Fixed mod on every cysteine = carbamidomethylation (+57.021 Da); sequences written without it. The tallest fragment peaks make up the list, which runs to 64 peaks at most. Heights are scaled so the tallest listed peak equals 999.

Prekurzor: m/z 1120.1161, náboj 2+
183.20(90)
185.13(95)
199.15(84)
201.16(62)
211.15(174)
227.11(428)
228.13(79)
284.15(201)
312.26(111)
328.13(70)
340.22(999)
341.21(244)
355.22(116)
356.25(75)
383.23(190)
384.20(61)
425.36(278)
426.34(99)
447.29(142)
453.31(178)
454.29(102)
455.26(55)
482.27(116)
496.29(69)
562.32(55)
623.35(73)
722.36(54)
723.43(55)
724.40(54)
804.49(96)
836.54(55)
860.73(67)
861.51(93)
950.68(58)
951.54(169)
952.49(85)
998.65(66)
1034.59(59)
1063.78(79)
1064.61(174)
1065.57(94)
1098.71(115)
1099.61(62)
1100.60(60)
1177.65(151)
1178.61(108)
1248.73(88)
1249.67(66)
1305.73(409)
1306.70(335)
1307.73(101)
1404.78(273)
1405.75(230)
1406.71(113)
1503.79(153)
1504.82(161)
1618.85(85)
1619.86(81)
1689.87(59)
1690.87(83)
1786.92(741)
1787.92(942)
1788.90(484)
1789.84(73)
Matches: {"IPEIPADVVGALLFLEDYVR(+10)": 0.99}
Modified residues: a heavy SILAC label on R20; Chemical formula: C99[13C]6H165N19[15N]4O30; Explained intensity: 68%; Observed mass: 2238.218 Da
Annotation:
ion	m/z
y1	185.13
y2	284.15
y3	447.29
y4	562.32
y6	804.49
y7	951.54
y8	1064.61
y9	1177.65
y10	1248.73
y11	1305.73
y12	1404.78
y13	1503.79
y14	1618.85
y15	1689.87
y16	1786.92
y17 2+	950.68
y19 2+	1063.78
b2	211.15
b3	340.22
b4	453.31
y15-H2O 2+	836.54
a2	183.20
a3	312.26
a4	425.36
a11	1034.59
y7 M+1	952.49
y8 M+1	1065.57
y9 M+1	1178.61
y10 M+1	1249.67
y11 M+1	1306.70
y12 M+1	1405.75
y13 M+1	1504.82
y14 M+1	1619.86
y16 M+1	1787.92

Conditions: The sample material stems from Homo sapiens. Spectra from Orbitrap Fusion. MS2 resolution: low (0.5 m/z tolerance).